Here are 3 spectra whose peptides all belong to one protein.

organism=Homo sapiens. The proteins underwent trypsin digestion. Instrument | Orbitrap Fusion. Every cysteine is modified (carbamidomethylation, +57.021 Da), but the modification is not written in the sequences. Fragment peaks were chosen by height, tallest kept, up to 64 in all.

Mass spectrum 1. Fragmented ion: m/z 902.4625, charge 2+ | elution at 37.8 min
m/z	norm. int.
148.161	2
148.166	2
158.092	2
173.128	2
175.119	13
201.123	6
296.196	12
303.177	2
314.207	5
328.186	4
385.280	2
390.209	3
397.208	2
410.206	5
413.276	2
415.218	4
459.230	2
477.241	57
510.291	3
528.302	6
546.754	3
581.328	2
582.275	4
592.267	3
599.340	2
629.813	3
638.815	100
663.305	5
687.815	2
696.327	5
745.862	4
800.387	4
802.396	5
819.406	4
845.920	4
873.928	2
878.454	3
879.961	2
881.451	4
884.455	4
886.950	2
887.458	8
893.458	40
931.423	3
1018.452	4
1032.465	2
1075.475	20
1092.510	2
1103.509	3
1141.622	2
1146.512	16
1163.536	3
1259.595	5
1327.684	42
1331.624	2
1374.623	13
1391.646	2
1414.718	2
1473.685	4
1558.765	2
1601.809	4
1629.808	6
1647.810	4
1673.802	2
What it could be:
1) ISLVDLAGSERADSSGAR, probability 99%
Identified fragments: {"175.119": "y1", "303.177": "y3", "390.209": "y4", "477.241": "y5", "592.267": "y6", "663.305": "y7", "819.406": "y8", "1092.510": "y11", "546.754": "y11²⁺", "1163.536": "y12", "582.275": "y12²⁺", "638.815": "y13²⁺", "1391.646": "y14", "696.327": "y14²⁺", "745.862": "y15²⁺", "845.920": "y17²⁺", "201.123": "b2", "314.207": "b3", "413.276": "b4", "528.302": "b5", "1141.622": "b11", "1327.684": "b13", "1414.718": "b14", "1558.765": "b16", "1629.808": "b17", "158.092": "y1-NH3", "459.230": "y5-H2O", "931.423": "y9-NH3", "1018.452": "y10-NH3", "1075.475": "y11-NH3", "1146.512": "y12-NH3", "1259.595": "y13-NH3", "629.813": "y13-H2O²⁺", "1374.623": "y14-NH3", "687.815": "y14-NH3²⁺", "1473.685": "y15-NH3", "1673.802": "y17-NH3", "296.196": "b3-H2O", "510.291": "b5-H2O", "173.128": "a2", "385.280": "a4", "1601.809": "a17", "893.458": "p-H2O²⁺", "328.186": "internal LVD", "415.218": "internal SLVD"}

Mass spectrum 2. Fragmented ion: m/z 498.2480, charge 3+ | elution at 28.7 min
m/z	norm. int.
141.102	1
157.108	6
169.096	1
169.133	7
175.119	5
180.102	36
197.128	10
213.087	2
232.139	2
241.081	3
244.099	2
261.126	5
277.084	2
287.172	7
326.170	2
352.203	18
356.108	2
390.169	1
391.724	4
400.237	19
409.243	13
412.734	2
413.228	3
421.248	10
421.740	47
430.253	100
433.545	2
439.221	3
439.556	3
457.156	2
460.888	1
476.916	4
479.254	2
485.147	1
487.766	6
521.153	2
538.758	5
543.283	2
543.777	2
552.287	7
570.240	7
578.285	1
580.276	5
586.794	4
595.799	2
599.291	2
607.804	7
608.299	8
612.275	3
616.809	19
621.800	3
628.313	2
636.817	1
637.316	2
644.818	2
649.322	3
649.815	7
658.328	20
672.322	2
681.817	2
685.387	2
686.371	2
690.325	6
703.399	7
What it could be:
1) LM(ox)EEDPAFRRGR, probability 99%
Identified fragments: {"175.119": "y1", "232.139": "y2", "430.253": "y7²⁺", "487.766": "y8²⁺", "552.287": "y9²⁺", "616.809": "y10²⁺", "690.325": "y11²⁺", "261.126": "b2", "390.169": "b3", "157.108": "y1-H2O", "421.740": "y7-NH3²⁺", "479.254": "y8-NH3²⁺", "543.283": "y9-H2O²⁺", "543.777": "y9-NH3²⁺", "607.804": "y10-H2O²⁺", "608.299": "y10-NH3²⁺", "658.328": "y11-CH4SO²⁺", "681.817": "y11-NH3²⁺", "197.128": "b2-CH4SO", "326.170": "b3-CH4SO", "570.240": "b5-CH4SO", "476.916": "p-CH4SO³⁺", "141.102": "internal PA-CO", "169.096": "internal PA", "213.087": "internal DP", "277.084": "internal M(ox)E", "521.153": "internal M(ox)EED", "685.387": "internal PAFRRG"}

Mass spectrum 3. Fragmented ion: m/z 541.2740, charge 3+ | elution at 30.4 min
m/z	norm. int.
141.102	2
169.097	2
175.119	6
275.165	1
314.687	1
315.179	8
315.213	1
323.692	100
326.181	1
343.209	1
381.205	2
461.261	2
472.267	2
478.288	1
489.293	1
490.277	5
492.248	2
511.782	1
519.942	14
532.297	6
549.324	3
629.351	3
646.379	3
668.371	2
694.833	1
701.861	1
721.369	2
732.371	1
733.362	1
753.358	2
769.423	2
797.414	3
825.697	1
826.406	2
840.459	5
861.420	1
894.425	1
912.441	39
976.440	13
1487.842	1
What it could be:
1) VSRLM(ox)EEDPAFRR, probability 99%
Identified fragments: {"175.119": "y1", "478.288": "y3", "549.324": "y4", "275.165": "y4²⁺", "646.379": "y5", "323.692": "y5²⁺", "381.205": "y6²⁺", "343.209": "b3", "732.371": "b6", "861.420": "b7", "976.440": "b8", "461.261": "y3-NH3", "532.297": "y4-NH3", "629.351": "y5-NH3", "315.179": "y5-NH3²⁺", "753.358": "y12-NH3²⁺", "169.097": "b2-H2O", "326.181": "b3-NH3", "668.371": "b6-CH4SO", "797.414": "b7-CH4SO", "912.441": "b8-CH4SO", "315.213": "a3", "519.942": "p-CH4SO³⁺", "472.267": "internal PAFR"}

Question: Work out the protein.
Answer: Kinesin-like protein KIF1C (KIF1C, O43896).

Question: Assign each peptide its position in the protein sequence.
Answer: ISLVDLAGSERADSSGAR (244-261), VSRLMEEDPAFRR (924-936), LMEEDPAFRRGR (927-938).

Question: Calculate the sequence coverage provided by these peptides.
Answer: The protein has 1103 residues and they cover 33 of them (3%).